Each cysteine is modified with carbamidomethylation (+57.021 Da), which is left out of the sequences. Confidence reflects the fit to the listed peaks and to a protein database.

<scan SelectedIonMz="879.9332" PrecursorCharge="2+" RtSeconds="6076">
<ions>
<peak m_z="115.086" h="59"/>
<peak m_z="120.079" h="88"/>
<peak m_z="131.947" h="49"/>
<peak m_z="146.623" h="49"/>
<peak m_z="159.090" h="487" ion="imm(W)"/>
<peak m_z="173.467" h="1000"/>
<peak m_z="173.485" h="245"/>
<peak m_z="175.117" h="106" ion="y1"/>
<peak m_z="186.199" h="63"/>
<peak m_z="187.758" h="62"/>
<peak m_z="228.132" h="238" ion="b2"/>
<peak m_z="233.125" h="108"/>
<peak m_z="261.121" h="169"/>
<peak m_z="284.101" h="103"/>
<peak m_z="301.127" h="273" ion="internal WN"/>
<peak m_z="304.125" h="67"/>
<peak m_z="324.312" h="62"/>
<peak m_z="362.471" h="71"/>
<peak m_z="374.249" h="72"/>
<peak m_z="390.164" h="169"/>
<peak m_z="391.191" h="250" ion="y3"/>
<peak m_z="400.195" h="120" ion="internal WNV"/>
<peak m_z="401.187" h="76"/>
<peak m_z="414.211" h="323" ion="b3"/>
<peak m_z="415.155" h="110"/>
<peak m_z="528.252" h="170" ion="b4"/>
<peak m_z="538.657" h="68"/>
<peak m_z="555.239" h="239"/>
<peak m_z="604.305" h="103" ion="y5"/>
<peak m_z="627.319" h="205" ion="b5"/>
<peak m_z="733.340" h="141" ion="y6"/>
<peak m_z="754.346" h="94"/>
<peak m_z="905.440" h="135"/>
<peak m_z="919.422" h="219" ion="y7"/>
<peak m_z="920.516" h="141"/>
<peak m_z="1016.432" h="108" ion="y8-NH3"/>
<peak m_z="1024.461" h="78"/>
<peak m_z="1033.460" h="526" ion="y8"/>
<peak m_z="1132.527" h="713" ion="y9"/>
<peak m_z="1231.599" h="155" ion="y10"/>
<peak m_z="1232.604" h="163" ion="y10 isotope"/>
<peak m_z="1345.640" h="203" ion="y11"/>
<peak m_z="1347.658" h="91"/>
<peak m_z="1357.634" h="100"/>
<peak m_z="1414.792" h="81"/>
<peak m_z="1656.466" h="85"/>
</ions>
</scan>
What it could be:
- [Carbamyl]-AIWNVVNWENVSER: 85%
Mods: carbamylation on the N-terminus
Formula: C78H115N23O24
Calculated monoisotopic mass: 1757.8485 Da
Error: +1.9 ppm
Intensity explained: 55%
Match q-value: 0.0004
Protein match: Superoxide dismutase (ROHU_027244, A0A498LKV8)
Protein positions: 205-218
Organism: Labeo rohita
Measured neutral mass: 1757.852 Da
Residues whose order the peaks leave open: A1-I2, N10-V11, S12-E13

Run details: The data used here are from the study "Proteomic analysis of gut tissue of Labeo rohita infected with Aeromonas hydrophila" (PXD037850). Organism of origin: Labeo rohita. Conditions of this sample: material: intestine tissue; treatment: vehicle (PBS injection); time: 48 hours post infection. Proteolytic enzyme: trypsin. Spectra were acquired by HCD fragmentation; the instrument was Orbitrap Fusion.